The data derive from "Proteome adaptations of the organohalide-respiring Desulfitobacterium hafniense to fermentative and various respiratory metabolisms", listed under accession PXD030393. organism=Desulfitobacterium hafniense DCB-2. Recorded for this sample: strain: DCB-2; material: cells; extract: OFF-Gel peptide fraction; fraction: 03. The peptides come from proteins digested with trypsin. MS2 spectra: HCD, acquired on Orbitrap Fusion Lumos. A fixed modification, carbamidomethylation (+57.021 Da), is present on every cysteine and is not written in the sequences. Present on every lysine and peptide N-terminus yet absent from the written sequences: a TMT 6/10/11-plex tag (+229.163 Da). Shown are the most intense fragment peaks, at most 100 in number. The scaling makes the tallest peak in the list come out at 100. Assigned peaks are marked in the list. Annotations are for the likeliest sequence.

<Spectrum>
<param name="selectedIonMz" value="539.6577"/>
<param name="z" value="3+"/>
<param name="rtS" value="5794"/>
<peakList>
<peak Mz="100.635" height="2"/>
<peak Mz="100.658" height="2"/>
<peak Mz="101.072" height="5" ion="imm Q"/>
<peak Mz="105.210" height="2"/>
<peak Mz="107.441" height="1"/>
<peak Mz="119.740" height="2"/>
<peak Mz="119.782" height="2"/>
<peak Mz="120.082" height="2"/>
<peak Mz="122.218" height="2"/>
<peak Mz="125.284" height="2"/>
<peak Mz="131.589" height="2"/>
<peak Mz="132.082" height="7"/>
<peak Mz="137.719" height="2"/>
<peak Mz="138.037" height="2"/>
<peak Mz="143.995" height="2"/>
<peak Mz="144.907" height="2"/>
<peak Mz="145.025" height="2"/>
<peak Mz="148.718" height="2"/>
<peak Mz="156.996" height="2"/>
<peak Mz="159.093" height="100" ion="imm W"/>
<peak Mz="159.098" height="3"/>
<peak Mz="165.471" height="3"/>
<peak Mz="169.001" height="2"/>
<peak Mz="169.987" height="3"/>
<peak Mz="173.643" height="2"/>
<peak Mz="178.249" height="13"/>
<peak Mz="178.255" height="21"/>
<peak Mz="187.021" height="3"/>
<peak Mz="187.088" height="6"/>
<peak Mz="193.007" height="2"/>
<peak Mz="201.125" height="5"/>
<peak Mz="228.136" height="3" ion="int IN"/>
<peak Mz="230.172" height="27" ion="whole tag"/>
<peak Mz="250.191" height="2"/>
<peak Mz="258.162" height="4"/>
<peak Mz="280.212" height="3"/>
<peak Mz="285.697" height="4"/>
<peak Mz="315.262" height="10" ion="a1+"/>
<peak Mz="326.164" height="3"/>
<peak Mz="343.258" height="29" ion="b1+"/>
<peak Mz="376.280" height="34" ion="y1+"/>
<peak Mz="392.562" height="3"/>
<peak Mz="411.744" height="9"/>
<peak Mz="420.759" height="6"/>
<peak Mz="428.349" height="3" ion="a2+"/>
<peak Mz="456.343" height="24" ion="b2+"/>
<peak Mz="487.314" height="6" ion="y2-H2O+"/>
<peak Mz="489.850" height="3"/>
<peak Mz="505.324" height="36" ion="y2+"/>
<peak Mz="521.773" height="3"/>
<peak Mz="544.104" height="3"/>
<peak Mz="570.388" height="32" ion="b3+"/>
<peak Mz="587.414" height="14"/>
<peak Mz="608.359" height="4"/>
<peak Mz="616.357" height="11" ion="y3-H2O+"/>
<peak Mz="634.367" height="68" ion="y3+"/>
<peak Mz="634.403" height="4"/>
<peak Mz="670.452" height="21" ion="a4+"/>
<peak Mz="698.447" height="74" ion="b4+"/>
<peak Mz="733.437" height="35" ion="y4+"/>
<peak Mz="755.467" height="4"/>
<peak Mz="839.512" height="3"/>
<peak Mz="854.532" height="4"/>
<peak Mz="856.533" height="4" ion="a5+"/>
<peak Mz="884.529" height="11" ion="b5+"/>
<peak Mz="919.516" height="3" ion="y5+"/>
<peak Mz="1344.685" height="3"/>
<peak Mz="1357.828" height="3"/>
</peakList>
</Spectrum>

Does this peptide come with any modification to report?
The answer is no.

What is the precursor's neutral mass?
It is 1615.951 Da, since (m/z − 1.00728) × 3 gives that value.

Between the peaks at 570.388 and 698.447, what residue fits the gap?
They sit 128.059 apart, and that matches glutamine (Q) (residue mass 128.059).

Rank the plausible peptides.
{"IINQWVEEK": "99%"}

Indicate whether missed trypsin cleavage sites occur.
No missed sites.